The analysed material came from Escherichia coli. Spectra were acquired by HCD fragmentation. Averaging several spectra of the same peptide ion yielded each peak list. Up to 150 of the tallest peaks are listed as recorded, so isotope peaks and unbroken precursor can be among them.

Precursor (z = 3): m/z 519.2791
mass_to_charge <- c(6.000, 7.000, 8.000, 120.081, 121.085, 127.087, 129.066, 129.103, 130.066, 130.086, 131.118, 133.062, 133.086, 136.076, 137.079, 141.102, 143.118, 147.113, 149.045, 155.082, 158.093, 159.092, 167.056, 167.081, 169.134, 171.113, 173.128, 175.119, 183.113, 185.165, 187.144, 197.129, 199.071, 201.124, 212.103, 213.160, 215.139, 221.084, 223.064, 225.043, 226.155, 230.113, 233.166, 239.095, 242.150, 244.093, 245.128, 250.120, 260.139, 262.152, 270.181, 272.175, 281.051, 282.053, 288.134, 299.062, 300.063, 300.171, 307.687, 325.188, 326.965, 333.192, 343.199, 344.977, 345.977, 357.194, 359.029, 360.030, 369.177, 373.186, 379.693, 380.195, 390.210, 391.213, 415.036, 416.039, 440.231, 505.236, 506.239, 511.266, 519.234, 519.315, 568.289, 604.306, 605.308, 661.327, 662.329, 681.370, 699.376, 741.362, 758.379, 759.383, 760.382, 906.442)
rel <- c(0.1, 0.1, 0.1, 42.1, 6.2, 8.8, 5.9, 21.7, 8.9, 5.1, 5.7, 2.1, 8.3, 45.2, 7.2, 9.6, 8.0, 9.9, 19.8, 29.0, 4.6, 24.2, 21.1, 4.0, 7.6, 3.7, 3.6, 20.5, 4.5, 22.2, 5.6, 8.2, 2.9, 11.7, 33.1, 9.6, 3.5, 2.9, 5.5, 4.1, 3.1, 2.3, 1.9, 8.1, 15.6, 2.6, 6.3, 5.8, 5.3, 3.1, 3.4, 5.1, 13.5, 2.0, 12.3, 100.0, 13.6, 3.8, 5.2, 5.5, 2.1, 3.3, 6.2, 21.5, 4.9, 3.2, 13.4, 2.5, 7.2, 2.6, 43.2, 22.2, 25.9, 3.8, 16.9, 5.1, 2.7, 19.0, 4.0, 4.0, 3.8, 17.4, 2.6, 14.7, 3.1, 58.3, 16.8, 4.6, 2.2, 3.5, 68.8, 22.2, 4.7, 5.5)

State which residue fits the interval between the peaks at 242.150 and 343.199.
Difference 101.049, in line with threonine (T) (residue mass 101.048).

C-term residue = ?
Arginine, symbol R.

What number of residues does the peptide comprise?
Peptide length = 14 residues.

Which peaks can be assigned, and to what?
175.12 = y1; 262.15 = y2; 390.21 = y3; 505.24 = y4; 604.31 = y5; 661.33 = y6; 758.38 = y7; 379.69 = y7²⁺; 242.15 = b2; 343.20 = b3; 699.38 = b6; 158.09 = y1-NH3; 245.13 = y2-NH3; 373.19 = y3-NH3; 325.19 = b3-H2O; 511.27 = b4-H2O; 681.37 = b6-H2O; 270.18 = internal IGV; 357.19 = internal WIG; 369.18 = internal PGVD; 159.09 = imm(W); 380.20 = y7²⁺ isotope; 391.21 = y3 isotope; 506.24 = y4 isotope; 605.31 = y5 isotope; 662.33 = y6 isotope; 759.38 = y7 isotope; 760.38 = y7 2nd isotope

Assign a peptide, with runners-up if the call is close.
LQTWIGVPGVDQSR
Match probability: 99%

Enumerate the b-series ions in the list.
b2, b3 and b6.